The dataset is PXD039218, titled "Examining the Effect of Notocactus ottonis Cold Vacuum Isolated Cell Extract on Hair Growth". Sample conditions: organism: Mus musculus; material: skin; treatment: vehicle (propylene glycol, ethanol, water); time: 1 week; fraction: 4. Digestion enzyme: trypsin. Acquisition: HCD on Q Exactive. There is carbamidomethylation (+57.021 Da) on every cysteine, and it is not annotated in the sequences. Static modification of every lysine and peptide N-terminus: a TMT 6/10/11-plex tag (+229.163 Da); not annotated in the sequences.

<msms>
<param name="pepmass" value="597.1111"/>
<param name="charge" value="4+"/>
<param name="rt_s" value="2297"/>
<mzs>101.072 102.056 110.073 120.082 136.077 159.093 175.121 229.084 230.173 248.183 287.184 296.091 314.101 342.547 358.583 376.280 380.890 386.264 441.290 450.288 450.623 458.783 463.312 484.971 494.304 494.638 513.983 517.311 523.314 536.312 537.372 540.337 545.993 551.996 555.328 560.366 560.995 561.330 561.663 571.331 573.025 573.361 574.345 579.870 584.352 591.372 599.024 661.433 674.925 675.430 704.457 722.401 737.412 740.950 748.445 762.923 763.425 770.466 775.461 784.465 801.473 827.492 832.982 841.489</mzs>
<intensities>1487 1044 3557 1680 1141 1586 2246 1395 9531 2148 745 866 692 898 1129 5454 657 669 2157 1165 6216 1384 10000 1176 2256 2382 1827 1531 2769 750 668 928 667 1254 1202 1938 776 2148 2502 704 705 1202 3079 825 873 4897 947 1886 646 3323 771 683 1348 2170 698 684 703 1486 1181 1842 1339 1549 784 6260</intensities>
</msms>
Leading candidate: KKEFEMSNLQSK - 99%
Chemical formula: C95[13C]16H185N21[15N]4O29S | Calculated monoisotopic mass: 2384.3909 Da | Error: +10.2 ppm | Matched intensity: 64% | Backbone bonds with an ion: 8 of 11 | Residues the ladder does not order: K1-E3, F4-E5
What each peak is: {"y2": 463.312, "intact tag": 230.173, "b8(2+)": 841.489, "b5(3+)": 450.623, "y1": 376.280, "y3": 591.372, "b5(2+)": 675.430, "y3-NH3": 574.345, "b7(3+)": 523.314, "b8(3+) isotope": 561.663, "b6(3+) isotope": 494.638, "b6(3+)": 494.304, "b6(2+)": 740.950, "b8(3+)": 561.330, "b7(2+)": 784.465, "immonium F": 120.082, "immonium Q": 101.072, "y5-NH3": 801.473, "y3-H2O": 573.361, "b7-H2O(2+)": 775.461, "b3(3+)": 358.583, "immonium E": 102.056, "b9(3+)": 599.024, "b8-NH3(2+)": 832.982, "y4": 704.457, "y3-H2O(2+)": 287.184, "int KEFE": 763.425, "b3(2+)": 537.372}